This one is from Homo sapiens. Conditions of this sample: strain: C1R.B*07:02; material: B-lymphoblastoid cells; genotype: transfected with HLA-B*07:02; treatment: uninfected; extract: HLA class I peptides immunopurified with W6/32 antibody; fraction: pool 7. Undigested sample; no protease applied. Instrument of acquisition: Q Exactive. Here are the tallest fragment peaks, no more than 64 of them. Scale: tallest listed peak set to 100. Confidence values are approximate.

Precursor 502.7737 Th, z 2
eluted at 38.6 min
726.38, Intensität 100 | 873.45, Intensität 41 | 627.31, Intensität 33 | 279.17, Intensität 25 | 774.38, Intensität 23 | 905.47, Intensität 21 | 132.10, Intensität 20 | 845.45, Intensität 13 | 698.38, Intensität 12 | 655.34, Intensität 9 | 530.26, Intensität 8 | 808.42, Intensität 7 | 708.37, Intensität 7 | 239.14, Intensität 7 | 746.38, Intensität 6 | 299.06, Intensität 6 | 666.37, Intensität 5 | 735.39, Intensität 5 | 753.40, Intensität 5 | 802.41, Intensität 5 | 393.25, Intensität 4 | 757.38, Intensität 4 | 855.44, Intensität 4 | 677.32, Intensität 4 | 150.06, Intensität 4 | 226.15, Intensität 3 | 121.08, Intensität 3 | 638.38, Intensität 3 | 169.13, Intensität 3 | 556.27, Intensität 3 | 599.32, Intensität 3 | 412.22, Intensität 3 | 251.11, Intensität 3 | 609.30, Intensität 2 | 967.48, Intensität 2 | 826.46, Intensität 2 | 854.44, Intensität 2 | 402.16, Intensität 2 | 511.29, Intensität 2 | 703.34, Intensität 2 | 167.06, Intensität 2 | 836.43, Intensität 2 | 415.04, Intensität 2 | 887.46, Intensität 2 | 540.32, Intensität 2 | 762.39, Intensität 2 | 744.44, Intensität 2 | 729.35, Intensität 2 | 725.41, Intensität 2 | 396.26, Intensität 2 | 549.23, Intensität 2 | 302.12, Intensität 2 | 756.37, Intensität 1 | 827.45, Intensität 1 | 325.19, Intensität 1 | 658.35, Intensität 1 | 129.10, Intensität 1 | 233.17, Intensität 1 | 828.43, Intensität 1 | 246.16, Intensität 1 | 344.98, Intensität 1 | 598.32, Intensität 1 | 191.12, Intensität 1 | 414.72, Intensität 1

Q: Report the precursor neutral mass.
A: Computed: 1003.533 Da. Method: (m/z − 1.00728) × 2.

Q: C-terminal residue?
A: Leucine or isoleucine, written L/I.

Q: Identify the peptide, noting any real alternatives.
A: VPKADSGAFL - confident, 99%

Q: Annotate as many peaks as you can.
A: 132.10 [y1], 169.13 [a2], 226.15 [int. PK], 279.17 [y2], 396.26 [b4], 412.22 [int. PKAD], 511.29 [b5], 556.27 [int. PKADSG], 598.32 [b6], 655.34 [b7], 698.38 [a8], 708.37 [b8-H2O], 726.38 [b8], 808.42 [y8], 845.45 [a9], 855.44 [b9-H2O], 873.45 [b9], 887.46 [y9-H2O], 905.47 [y9]